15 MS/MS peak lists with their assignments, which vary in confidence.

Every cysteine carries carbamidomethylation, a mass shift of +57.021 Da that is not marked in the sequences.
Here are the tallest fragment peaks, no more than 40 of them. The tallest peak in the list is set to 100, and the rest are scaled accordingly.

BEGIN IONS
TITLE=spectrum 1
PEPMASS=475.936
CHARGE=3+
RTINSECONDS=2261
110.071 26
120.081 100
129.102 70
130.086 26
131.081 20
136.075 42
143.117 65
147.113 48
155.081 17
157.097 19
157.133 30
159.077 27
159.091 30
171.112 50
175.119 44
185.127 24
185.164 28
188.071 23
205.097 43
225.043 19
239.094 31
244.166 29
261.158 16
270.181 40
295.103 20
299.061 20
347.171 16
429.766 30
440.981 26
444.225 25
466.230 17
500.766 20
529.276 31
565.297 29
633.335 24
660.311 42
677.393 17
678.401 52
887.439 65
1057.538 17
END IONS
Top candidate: VGIVGLGGLGHM(+31.99)GVK - 0.85
Peak annotations: immonium H = 110.071 | a2 = 129.102 | y1-NH3 = 130.086 | y1 = 147.113 | b2 = 157.097 | b3 = 270.181 | y9^2 = 444.225 | y4 = 466.230 | y10^2 = 500.766 | y11^2 = 529.276 | y6 = 660.311 | y9 = 887.439 | y11 = 1057.538

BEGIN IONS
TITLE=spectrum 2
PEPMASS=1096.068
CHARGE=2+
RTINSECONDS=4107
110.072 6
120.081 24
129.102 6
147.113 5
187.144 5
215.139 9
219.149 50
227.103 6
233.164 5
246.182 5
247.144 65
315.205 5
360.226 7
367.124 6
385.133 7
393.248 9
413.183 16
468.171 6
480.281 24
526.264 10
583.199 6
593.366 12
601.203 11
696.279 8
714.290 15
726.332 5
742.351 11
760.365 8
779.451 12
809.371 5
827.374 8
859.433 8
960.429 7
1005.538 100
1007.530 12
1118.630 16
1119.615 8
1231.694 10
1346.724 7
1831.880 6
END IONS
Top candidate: VFITDD(-18.01)ATDLIPEWLSFVK - 0.30 or VFITD(-18.01)DATDLIPEWLSFVK - 0.30 or VFIT(-18.01)DDATDLIPEWLSFVK - 0.15 or VFITDDAT(-18.01)DLIPEWLSFVK - 0.10
These differ only in where the modification sits.
Peak annotations (best match): immonium F = 120.081 | y1-H2O = 129.102 | y1 = 147.113 | IT-CO internal = 187.144 | IT internal = 215.139 | a2 = 219.149 | PE internal = 227.103 | y2 = 246.182 | b2 = 247.144 | b3 = 360.226 | TDD(-18.01)A internal = 385.133 | y3 = 393.248 | PEW internal = 413.183 | y4 = 480.281 | IPEW internal = 526.264 | y5 = 593.366 | b7-H2O = 726.332 | PEWLSF internal = 760.365 | y6 = 779.451 | b9 = 960.429 | y8 = 1005.538 | y9 = 1118.630 | y10 = 1231.694 | y11 = 1346.724 | y16 = 1831.880

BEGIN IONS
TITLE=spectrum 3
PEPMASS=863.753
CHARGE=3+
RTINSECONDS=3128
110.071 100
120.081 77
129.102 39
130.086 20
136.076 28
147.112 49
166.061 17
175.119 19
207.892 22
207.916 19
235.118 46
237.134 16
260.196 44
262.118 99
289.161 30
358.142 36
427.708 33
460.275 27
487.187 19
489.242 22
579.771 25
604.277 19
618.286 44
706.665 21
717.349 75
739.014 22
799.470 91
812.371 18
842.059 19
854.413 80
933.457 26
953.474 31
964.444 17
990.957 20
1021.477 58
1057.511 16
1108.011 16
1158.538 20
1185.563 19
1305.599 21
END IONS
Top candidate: FNLPHN(+0.98)SLNFVFHGGSGSTDAEIK - 0.80 or FNLPHNSLN(+0.98)FVFHGGSGSTDAEIK - 0.15
These differ only in where the modification sits.
Peak annotations (best match): immonium H = 110.071 | immonium F = 120.081 | y1-H2O = 129.102 | y1-NH3 = 130.086 | y1 = 147.112 | PH internal = 235.118 | y2 = 260.196 | b2 = 262.118 | y4 = 460.275 | y12^2 = 579.771 | y21^3 = 739.014 | y18^2 = 933.457 | y10 = 964.444 | y19^2 = 990.957 | y11 = 1021.477 | y21^2 = 1108.011 | y12 = 1158.538 | b10 = 1185.563 | y13 = 1305.599

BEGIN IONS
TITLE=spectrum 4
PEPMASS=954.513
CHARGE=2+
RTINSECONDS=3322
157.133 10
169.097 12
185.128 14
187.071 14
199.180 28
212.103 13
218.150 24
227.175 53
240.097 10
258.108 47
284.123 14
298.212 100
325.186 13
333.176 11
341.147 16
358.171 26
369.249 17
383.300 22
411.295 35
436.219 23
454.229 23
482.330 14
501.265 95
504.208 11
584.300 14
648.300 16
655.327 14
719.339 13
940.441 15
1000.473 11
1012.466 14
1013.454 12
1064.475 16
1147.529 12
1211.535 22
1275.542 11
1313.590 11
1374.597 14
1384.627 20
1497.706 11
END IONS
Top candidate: ILAILADSVTTDHISPAGN - 0.90
Peak annotations: a2 = 199.180 | b2 = 227.175 | b3 = 298.212 | y4-NH3 = 341.147 | y4 = 358.171 | AILA internal = 369.249 | a4 = 383.300 | b4 = 411.295 | y13-H2O^2 = 648.300 | y10 = 1012.466 | y13 = 1313.590 | y14 = 1384.627 | y15 = 1497.706

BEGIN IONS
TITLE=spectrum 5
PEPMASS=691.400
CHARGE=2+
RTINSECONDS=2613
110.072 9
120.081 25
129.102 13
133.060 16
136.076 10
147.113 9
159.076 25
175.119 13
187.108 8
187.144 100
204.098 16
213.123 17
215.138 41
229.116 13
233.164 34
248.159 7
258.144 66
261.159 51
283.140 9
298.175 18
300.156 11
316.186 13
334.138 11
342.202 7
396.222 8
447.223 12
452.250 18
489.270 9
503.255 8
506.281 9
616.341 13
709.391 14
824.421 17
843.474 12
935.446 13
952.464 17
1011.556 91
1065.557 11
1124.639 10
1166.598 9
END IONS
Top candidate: SAVLPANLIQAQ(+0.98)R - 0.50 or SAVLPANLIQ(+0.98)AQR - 0.35
These differ only in where the modification sits.
Peak annotations (best match): b2 = 159.076 | y1 = 175.119 | b3 = 258.144 | PAN internal = 283.140 | LPAN internal = 396.222 | y4 = 503.255 | y9^2 = 506.281 | y5 = 616.341 | y7 = 843.474 | y9 = 1011.556 | y10 = 1124.639

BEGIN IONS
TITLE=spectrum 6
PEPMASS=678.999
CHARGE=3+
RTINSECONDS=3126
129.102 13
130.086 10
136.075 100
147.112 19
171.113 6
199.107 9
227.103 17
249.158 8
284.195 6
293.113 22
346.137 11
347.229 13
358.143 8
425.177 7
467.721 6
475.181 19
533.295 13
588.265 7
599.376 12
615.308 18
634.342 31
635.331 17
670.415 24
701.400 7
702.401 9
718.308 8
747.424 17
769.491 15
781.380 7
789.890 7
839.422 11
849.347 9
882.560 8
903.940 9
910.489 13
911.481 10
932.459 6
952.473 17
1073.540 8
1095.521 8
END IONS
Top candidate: unidentified

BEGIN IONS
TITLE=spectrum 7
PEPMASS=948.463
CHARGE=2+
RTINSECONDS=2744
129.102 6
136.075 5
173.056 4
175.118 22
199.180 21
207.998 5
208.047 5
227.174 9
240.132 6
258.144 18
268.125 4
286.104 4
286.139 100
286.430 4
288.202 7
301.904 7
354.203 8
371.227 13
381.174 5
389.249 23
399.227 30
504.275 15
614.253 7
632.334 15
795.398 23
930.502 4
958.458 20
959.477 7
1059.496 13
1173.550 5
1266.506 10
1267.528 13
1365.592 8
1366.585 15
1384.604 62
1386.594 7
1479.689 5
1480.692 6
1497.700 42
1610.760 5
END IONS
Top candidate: GDILID(-18.01)GGNTYYQDTIR - 0.85
Peak annotations: immonium Y = 136.075 | b2 = 173.056 | y1 = 175.118 | IL-CO internal = 199.180 | IL internal = 227.174 | a3 = 258.144 | b3-H2O = 268.125 | b3 = 286.139 | y2 = 288.202 | a4 = 371.227 | y3 = 389.249 | b4 = 399.227 | y4 = 504.275 | y5 = 632.334 | y6 = 795.398 | y7 = 958.458 | y8 = 1059.496 | y9 = 1173.550 | y12-H2O = 1366.585 | y12 = 1384.604 | y13-H2O = 1479.689 | y13-H2O+i = 1480.692 | y13 = 1497.700 | y14 = 1610.760

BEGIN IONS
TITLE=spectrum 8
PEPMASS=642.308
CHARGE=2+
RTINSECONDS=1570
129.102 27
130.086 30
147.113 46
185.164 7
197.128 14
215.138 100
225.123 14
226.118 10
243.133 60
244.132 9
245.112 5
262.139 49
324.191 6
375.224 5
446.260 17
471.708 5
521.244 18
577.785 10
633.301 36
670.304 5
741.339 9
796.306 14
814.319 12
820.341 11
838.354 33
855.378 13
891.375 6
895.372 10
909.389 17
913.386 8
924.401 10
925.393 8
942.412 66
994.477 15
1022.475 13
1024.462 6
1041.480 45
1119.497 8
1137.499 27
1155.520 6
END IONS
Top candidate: ELVSNASDALDK, carrying a sodium ion in place of a proton (+21.982 Da) at an undetermined site - 0.90
Peak annotations: y1-H2O = 129.102 | y1-NH3 = 130.086 | y1 = 147.113 | a2 = 215.138 | b2-H2O = 225.123 | b2 = 243.133 | y2-NH3 = 245.112 | y2 = 262.139 | b3-H2O = 324.191 | y3 = 375.224 | y4 = 446.260 | y9^2 = 471.708 | y10^2 = 521.244 | y11^2 = 577.785 | precursor-H2O^2 = 633.301 | y6 = 670.304 | y7 = 741.339 | b8-H2O = 820.341 | b8 = 838.354 | y8 = 855.378 | b9-H2O = 891.375 | b9 = 909.389 | y9-H2O = 924.401 | y9-NH3 = 925.393 | y9 = 942.412 | a10 = 994.477 | b10 = 1022.475 | y10-NH3 = 1024.462 | y10 = 1041.480 | b11-H2O = 1119.497 | b11 = 1137.499

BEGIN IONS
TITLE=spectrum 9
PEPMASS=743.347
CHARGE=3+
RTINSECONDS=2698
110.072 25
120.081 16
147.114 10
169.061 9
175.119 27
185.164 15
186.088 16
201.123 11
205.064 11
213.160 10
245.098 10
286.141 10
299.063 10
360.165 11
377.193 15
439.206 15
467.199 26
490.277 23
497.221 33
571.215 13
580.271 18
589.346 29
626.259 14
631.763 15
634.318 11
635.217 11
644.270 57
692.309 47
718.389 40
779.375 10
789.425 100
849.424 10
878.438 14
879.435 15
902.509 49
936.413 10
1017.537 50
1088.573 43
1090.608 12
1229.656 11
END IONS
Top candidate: ANSGHPGAPMGM(+31.99)ADIAEVLW(+15.99)R - 0.40
Peak annotations: immonium H = 110.072 | b2-NH3 = 169.061 | y1 = 175.119 | VL-CO internal = 185.164 | b2 = 186.088 | VL internal = 213.160 | y2-NH3 = 360.165 | y2 = 377.193 | a5 = 439.206 | b5 = 467.199 | y3 = 490.277 | y4 = 589.346 | PMGM(+31.99)AD internal = 635.217 | b8 = 692.309 | y5 = 718.389 | y6 = 789.425 | y7 = 902.509 | y8 = 1017.537 | y9 = 1088.573

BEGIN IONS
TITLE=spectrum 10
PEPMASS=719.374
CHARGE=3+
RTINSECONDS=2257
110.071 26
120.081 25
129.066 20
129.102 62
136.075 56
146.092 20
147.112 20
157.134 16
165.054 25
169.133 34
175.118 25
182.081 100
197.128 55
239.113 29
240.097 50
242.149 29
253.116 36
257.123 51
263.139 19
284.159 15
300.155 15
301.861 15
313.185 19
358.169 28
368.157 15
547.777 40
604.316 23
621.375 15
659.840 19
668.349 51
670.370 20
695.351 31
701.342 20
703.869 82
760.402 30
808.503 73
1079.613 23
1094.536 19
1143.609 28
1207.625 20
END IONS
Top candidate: KIELHSEEQLQALQQQAY - 0.90
Peak annotations: immonium H = 110.071 | immonium Y = 136.075 | y1 = 182.081 | QL internal = 242.149 | y2 = 253.116 | QQ internal = 257.123 | LQA internal = 313.185 | b9^2 = 547.777 | b10^2 = 604.316 | b5 = 621.375 | b11-NH3^2 = 659.840 | b11^2 = 668.349 | b12-NH3^2 = 695.351 | b12^2 = 703.869 | b13^2 = 760.402 | b9 = 1094.536 | b10 = 1207.625

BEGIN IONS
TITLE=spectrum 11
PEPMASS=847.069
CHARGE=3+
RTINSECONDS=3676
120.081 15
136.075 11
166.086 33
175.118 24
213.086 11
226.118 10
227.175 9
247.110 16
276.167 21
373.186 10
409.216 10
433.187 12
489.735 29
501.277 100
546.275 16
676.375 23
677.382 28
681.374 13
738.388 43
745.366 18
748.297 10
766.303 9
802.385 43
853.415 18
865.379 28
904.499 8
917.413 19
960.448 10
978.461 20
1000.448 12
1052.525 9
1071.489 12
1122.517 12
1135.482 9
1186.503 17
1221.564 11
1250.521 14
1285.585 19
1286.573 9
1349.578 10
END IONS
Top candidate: VM(+15.99)SMVDSVLLVVDAM(+31.99)DGPMPQTR - 0.25 or VM(+15.99)SMVDSVLLVVDAMDGPM(+31.99)PQTR - 0.10
These differ only in where the modification sits.
Peak annotations (best match): y1 = 175.118 | b2 = 247.110 | y2 = 276.167 | y4 = 501.277 | b7-H2O = 748.297 | b7 = 766.303 | b8 = 865.379 | b9-H2O = 960.448 | b9 = 978.461 | y10 = 1135.482 | y11 = 1250.521 | y12 = 1349.578

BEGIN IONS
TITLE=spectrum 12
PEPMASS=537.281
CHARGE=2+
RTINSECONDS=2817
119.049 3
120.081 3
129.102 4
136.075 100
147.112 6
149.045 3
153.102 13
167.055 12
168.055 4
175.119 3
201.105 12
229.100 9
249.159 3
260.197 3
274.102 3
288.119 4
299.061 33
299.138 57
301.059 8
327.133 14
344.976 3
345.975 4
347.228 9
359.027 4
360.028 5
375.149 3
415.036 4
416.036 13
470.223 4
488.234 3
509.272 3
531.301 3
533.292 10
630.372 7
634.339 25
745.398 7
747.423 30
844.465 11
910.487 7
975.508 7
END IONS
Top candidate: YYITGESLK - 0.99
Peak annotations: y1-H2O = 129.102 | immonium Y = 136.075 | y1 = 147.112 | y2 = 260.197 | GES internal = 274.102 | TGE internal = 288.119 | a2 = 299.138 | b2 = 327.133 | y3 = 347.228 | TGES internal = 375.149 | y5 = 533.292 | y6 = 634.339 | y7 = 747.423 | y8 = 910.487

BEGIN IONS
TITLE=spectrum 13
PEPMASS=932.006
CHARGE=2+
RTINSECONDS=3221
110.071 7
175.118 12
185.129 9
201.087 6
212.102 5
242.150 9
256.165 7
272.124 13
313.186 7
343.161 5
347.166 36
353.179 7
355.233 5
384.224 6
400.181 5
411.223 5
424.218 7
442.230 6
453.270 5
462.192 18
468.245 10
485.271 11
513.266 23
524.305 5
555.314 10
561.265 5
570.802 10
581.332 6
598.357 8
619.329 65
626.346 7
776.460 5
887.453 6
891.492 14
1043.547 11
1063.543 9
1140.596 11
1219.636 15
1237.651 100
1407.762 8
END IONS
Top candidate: LAAEAGLPPGVLNVVN(+0.98)GDR - 0.99
Peak annotations: y1 = 175.118 | b2 = 185.129 | AE internal = 201.087 | AGL internal = 242.150 | b3 = 256.165 | AAE internal = 272.124 | NVV internal = 313.186 | AAEA internal = 343.161 | y3 = 347.166 | GVLN internal = 384.224 | y4 = 462.192 | a6 = 485.271 | b6 = 513.266 | y5 = 561.265 | y11^2 = 570.802 | a7 = 598.357 | y12^2 = 619.329 | b7 = 626.346 | y8 = 887.453 | y10 = 1043.547 | y11 = 1140.596 | y12-H2O = 1219.636 | y12 = 1237.651 | y14 = 1407.762

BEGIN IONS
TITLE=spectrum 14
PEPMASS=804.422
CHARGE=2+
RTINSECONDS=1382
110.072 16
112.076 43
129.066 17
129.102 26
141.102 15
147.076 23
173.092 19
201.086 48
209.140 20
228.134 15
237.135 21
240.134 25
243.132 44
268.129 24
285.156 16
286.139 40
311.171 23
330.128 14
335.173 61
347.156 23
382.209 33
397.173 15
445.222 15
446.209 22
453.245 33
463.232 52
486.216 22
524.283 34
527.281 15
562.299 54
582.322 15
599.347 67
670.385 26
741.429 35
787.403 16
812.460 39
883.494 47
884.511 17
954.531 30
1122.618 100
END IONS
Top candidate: AEEK(+27.99)PAAAAAAPAAAAAK - 0.90
Peak annotations: y1-H2O = 129.102 | a2 = 173.092 | b2 = 201.086 | PAA internal = 240.134 | AAAA internal = 285.156 | PAAA internal = 311.171 | b3 = 330.128 | PAAAA internal = 382.209 | PAAAAA internal = 453.245 | b4 = 486.216 | y7-NH3 = 582.322 | y7 = 599.347 | y8 = 670.385 | y9 = 741.429 | y10 = 812.460 | y11 = 883.494 | y12 = 954.531 | y14 = 1122.618

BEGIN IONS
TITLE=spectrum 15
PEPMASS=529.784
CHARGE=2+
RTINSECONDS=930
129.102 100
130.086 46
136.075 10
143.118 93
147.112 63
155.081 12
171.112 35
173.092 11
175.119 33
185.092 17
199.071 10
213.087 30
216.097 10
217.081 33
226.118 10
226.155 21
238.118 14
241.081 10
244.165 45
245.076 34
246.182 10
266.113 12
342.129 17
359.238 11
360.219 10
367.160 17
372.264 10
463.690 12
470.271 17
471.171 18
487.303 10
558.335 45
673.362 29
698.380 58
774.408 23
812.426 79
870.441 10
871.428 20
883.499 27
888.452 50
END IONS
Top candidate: AVNTDAQALR - 0.99
Peak annotations: a2 = 143.118 | b2 = 171.112 | y1 = 175.119 | y3 = 359.238 | y4-NH3 = 470.271 | y4 = 487.303 | y5 = 558.335 | y6 = 673.362 | y7 = 774.408 | y8-H2O = 870.441 | y8-NH3 = 871.428 | y8 = 888.452

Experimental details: Protein digestion was performed with trypsin. Run on Q Exactive, fragmented with HCD.